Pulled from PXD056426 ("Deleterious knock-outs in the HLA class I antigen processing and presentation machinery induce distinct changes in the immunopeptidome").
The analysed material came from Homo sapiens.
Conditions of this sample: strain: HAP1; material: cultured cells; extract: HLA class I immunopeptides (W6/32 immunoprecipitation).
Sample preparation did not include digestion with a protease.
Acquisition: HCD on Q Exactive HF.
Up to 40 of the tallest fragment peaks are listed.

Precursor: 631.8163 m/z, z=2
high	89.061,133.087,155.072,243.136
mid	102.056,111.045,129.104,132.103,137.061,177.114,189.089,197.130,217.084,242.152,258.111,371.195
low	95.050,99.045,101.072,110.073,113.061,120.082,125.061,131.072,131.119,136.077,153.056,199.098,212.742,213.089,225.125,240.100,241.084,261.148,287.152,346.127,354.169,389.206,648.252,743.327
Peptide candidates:
* SEETNSILQEL (99%)
Modified residues: none
Theoretical neutral mass: 1261.6038 Da
Error: +11.3 ppm
Share of listed intensity explained: 32%
Bonds covered: 6 of 10
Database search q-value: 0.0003
Protein's organism: Homo sapiens
Peak identities: 101.072 imm(Q), 102.056 imm(E), 132.103 y1, 189.089 a2, 217.084 b2, 243.136 y2-H2O, 261.148 y2, 346.127 b3, 371.195 y3-H2O, 389.206 y3, 648.252 b6, 743.327 b7-H2O